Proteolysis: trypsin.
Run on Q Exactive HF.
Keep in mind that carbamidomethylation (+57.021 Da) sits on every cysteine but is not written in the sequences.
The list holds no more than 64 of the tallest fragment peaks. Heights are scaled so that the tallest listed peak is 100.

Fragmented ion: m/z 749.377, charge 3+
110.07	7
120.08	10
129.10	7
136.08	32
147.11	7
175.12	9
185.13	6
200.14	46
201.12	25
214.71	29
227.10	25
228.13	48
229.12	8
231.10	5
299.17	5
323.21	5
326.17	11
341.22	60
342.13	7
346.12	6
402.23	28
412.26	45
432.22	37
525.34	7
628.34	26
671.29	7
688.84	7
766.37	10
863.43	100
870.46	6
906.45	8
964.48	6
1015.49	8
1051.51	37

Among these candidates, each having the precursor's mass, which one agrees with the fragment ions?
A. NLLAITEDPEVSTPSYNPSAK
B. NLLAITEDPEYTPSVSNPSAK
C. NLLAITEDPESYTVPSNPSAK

A
Matched b and y ions: 13 for A, 8 for B and 8 for C.

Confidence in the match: secure
Ions assigned: 129.10 -> y1-H2O+, 136.08 -> Y immonium, 147.11 -> y1+, 185.13 -> internal-LA, 200.14 -> a2+, 201.12 -> y2-NH3+, 227.10 -> internal-PE, 228.13 -> b2+, 229.12 -> internal-EV, 231.10 -> internal-TE, 323.21 -> b3-H2O+, 326.17 -> internal-PEV, 341.22 -> b3+, 342.13 -> internal-EDP, 346.12 -> internal-TED, 402.23 -> y4+, 412.26 -> b4+, 432.22 -> y8++, 525.34 -> b5+, 688.84 -> y13++, 766.37 -> y7+, 863.43 -> y8+, 870.46 -> b8+, 964.48 -> y9+, 1051.51 -> y10+